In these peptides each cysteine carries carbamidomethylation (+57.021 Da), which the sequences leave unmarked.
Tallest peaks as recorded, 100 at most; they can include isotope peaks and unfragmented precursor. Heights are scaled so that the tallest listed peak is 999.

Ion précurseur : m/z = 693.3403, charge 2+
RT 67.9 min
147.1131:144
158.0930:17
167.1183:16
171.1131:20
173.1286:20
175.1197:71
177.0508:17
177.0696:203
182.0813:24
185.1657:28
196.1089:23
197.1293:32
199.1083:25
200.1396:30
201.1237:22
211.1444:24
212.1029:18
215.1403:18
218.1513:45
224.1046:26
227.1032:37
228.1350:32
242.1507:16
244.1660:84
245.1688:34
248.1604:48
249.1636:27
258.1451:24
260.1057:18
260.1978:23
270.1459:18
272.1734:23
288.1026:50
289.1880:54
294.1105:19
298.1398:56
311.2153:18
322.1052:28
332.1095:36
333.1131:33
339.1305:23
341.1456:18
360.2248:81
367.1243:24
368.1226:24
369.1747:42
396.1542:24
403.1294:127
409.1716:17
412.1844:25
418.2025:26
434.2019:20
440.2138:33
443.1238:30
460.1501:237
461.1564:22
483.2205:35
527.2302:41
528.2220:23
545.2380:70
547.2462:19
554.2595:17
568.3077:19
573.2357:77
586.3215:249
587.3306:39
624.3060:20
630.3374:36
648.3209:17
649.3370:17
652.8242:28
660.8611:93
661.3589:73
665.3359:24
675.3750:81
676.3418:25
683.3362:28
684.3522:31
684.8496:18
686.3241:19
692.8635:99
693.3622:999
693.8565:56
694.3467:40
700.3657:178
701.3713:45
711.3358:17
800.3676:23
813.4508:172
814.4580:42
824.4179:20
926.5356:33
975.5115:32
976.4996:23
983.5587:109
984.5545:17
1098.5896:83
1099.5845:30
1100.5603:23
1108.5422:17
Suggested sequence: (fo)-MQDGLINPEAAAK (confidence 0.90)
Modified residues: formylation on the N-terminus | Bonds covered: 10 of 12 | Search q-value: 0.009 | From protein: Arylphorin (733005, Q1HPP4) | Organism: Bombyx mori | Precursor neutral mass: 1384.666 Da
Ion assignments: {"586.3215": "y6", "460.1501": "b4", "700.3657": "y7", "813.4508": "y8", "147.1131": "y1", "403.1294": "b3", "983.5587": "y10", "1098.5896": "y11", "360.2248": "y4", "573.2357": "b5", "545.2380": "a5", "298.1398": "PEA internal", "289.1880": "y3", "288.1026": "b2", "701.3713": "y7 isotope", "218.1513": "y2", "814.4580": "y8 isotope", "227.1032": "PE internal", "440.2138": "PEAAA internal", "926.5356": "y9", "228.1350": "IN internal", "1099.5845": "y11 isotope", "200.1396": "y2-H2O", "443.1238": "b4-NH3", "683.3362": "y7-NH3", "412.1844": "NPEA internal", "199.1083": "PE-CO internal", "800.3676": "b7", "201.1237": "y2-NH3", "461.1564": "b4 isotope", "171.1131": "GL internal", "568.3077": "y6-H2O", "686.3241": "b6", "212.1029": "NP internal", "341.1456": "NPE internal", "260.1057": "a2", "984.5545": "y10 isotope"}

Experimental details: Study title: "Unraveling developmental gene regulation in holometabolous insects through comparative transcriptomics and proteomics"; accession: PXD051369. Source organism: Bombyx mori. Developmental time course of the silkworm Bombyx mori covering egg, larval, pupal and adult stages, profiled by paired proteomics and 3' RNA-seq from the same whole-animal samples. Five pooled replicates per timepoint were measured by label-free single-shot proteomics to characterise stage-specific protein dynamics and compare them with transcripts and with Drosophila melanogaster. The peptides come from proteins digested with trypsin. Instrument = Orbitrap Exploris 480; fragmentation = HCD.